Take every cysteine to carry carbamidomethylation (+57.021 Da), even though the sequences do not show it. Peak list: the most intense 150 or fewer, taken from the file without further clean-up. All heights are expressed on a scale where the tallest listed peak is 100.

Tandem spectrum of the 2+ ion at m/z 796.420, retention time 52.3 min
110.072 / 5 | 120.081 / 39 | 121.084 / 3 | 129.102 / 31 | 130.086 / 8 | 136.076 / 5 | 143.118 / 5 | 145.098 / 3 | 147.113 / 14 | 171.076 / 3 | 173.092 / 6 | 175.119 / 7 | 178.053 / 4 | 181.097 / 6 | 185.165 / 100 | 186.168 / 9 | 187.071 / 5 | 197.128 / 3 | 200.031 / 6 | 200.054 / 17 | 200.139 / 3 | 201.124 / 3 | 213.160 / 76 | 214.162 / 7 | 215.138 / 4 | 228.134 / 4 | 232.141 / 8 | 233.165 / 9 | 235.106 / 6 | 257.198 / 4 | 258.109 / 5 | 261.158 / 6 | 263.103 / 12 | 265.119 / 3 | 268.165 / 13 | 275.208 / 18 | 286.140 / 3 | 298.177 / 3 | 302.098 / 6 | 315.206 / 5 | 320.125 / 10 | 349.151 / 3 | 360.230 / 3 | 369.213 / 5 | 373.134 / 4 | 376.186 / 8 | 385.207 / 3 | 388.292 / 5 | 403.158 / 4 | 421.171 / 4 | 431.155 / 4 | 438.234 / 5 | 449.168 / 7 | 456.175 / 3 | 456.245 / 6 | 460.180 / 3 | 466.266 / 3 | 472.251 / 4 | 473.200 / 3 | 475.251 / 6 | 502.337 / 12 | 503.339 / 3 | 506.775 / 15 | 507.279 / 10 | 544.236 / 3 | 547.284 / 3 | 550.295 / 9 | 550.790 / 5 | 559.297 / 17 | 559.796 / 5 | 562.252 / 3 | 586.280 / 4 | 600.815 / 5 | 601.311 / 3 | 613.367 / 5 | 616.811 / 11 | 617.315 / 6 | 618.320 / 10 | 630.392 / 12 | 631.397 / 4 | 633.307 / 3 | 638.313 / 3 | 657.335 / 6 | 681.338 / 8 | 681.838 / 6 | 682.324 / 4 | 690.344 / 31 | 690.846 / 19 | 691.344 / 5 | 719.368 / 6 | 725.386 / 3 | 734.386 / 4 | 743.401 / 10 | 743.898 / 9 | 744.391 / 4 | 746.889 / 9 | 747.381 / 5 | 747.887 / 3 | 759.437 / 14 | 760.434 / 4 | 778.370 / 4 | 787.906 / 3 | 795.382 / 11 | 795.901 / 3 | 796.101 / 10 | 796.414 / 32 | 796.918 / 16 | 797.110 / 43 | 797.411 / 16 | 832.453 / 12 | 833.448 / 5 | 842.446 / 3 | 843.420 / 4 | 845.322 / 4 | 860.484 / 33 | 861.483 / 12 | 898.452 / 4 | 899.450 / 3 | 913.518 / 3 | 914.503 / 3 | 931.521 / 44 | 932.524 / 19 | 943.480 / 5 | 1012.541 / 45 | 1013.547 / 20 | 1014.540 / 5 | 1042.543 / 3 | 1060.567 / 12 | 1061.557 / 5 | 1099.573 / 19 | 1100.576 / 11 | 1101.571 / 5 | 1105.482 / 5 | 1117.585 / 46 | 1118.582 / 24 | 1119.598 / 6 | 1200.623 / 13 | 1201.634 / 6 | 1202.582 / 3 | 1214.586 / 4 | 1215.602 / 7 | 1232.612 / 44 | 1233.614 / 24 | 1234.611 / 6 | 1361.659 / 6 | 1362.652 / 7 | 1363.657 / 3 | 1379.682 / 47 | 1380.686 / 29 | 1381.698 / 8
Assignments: y1 +K 147.11, y2 +K 275.21, y3 +I 388.29, y4 +N 502.34, y5 +Q 630.39, y6 +E 759.44, y7 +T 860.48, y8 +A 931.52, y8 2+ 466.27, y9 +E 1060.57, y10 +G 1117.59, y10 2+ 559.30, y11 +D 1232.61, y11 2+ 616.81, y12 +F 1379.68, y12 2+ 690.34, y13 2+ +L 746.89, b2 +VL 213.16, b3 +F 360.23, b4 +D 475.25, y1-H2O 129.10, y1-NH3 130.09, y2-H2O 257.20, y5-NH3 613.37, y8-H2O 913.52, y8-NH3 914.50, y10-H2O 1099.57, y10-H2O 2+ 550.30, y12-H2O 1361.66, y12-NH3 1362.65, y12-H2O 2+ 681.34, a2 185.17, parent-NH3 2+ 787.91, internal-AT-CO 145.10, internal-AT 173.09, internal-GE 187.07, internal-NI-CO 200.14, internal-NI 228.13, internal-LF-CO 233.17, internal-FD-CO 235.11, internal-EQ 258.11, internal-LF 261.16, internal-FD 263.10, internal-DGE 302.10, internal-FDG 320.13, internal-DGEA 373.13, internal-LFD 376.19, internal-FDGE 449.17, internal-TEQN 473.20, immonium F 120.08, immonium F 13C 121.08, a2 13C 186.17, b2 13C 214.16, y4 13C 503.34, y10 2+ 13C 559.80, y11 2+ 13C 617.32, y5 13C 631.40, y12-H2O 2+ 13C 681.84, y12 2+ 13C 690.85, y12 2+ 13C2 691.34, y6 13C 760.43, y7 13C 861.48, y8 13C 932.52, y10-H2O 13C 1100.58, y10-H2O 13C2 1101.57, y10 13C 1118.58, y11 13C 1233.61, y11 13C2 1234.61, y12-NH3 13C 1363.66, y12 13C 1380.69, y12 13C2 1381.70
Candidates: {"VLFDGEATEQNIKK": "very high"}
Monoisotopic mass: 1590.8253 Da; Intensity explained: 64%; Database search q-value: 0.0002; Protein: Protein disulfide-isomerase (GEV33_011482, A0A8J6HC11); Taxon: Tenebrio molitor; Neutral mass: 1590.825 Da

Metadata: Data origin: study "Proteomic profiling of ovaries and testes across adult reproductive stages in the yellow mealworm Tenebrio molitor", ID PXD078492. This one is from Tenebrio molitor. Experimental condition: material: ovary; time: 1 days post-eclosion. The proteins had been digested by trypsin. Instrument used: Q Exactive HF. Fragmentation used: HCD.